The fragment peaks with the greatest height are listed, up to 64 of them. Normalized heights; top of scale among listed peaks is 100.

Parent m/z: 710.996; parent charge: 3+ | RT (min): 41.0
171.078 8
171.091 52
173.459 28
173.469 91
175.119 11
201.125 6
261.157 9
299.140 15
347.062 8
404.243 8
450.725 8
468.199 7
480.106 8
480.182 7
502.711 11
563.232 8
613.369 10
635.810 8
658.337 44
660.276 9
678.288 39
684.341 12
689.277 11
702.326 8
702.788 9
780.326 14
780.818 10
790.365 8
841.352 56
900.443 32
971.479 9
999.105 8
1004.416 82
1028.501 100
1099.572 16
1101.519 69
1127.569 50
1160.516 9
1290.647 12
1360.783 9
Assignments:
  1028.501 b10
  1004.416 y7
  841.352 y6
  1127.569 b11
  678.288 y5
  900.443 b8
  1099.572 a11
  502.711 y7^2
  971.479 b9
  1160.516 y9
  261.157 y2
  450.725 b8^2
  201.125 b2
Hits:
  ISRVEAEDAGVYYC(cm)QQNK | 0.90
Modifications: carboxymethylation on C14 | Formula: C90H139N25O33S | Calculated monoisotopic mass: 2129.9688 Da | Cleavages seen: 8 of 17 | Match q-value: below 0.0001 | Neutral mass: 2129.966 Da

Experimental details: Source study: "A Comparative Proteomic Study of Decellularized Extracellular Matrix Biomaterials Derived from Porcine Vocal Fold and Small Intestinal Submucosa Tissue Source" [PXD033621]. The biological source of the sample is Sus scrofa. Sample conditions: material: vocal fold; treatment: native (not decellularized). The peptides come from proteins digested with trypsin. The instrument was Orbitrap Fusion.